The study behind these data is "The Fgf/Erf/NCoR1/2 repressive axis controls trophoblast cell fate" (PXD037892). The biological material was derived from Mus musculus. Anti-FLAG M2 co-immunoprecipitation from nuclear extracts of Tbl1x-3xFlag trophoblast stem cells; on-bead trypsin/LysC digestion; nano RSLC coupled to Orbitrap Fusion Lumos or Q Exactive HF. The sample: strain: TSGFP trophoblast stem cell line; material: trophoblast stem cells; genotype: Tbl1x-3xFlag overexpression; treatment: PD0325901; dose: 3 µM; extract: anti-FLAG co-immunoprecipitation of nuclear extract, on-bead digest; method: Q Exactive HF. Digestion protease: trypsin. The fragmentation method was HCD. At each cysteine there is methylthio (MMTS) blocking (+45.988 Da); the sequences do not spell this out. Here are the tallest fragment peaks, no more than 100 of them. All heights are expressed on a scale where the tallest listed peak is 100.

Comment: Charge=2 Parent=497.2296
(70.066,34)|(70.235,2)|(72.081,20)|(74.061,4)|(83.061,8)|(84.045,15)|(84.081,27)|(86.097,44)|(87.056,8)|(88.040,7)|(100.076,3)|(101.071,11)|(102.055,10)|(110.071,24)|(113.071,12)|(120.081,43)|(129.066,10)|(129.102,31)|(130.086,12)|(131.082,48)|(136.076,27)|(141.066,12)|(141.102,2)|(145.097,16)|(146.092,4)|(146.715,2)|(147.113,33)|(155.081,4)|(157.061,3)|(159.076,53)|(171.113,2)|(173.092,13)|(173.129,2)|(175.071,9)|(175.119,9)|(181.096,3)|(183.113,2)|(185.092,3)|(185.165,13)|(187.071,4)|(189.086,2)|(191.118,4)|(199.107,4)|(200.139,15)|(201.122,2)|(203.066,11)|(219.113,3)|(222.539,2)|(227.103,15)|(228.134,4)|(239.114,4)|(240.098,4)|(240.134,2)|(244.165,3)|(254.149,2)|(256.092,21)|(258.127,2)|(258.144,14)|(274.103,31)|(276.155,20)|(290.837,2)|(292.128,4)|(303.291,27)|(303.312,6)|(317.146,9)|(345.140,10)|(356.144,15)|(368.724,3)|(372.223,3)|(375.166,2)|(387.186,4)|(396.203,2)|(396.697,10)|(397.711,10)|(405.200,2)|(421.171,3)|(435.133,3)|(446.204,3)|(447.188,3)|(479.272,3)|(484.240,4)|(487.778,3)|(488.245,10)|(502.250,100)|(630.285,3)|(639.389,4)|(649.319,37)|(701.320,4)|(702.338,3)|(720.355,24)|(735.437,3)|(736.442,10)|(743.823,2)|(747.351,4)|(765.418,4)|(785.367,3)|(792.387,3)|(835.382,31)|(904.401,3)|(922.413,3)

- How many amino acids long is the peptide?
  The peptide has 9 residues.

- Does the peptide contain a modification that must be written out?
  None.

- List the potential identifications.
  1. ASDAFPEEK	99%

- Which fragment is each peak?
  147.113  y1 +K
276.155  y2 +E
405.200  y3 +E
502.250  y4 +P
649.319  y5 +F
720.355  y6 +A
835.382  y7 +D
922.413  y8 +S
159.076  b2 +AS
274.103  b3 +D
345.140  b4 +A
129.102  y1-18
130.086  y1-17
258.144  y2-18
387.186  y3-18
484.240  y4-18
702.338  y6-18
904.401  y8-18
141.066  b2-18
256.092  b3-18
131.082  a2
317.146  a4
175.071  int(SD-28)
187.071  int(DA)
191.118  int(AF-28)
199.107  int(PE-28)
203.066  int(SD)
219.113  int(AF)
227.103  int(PE)
356.144  int(PEE)
421.171  int(SDAF)
70.066  P immonium
84.045  E-18 immonium
84.081  K-17 immonium
88.040  D immonium
102.055  E immonium
120.081  F immonium

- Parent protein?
  Breast cancer type 1 susceptibility protein homolog (Brca1, P48754), residues 685 to 693.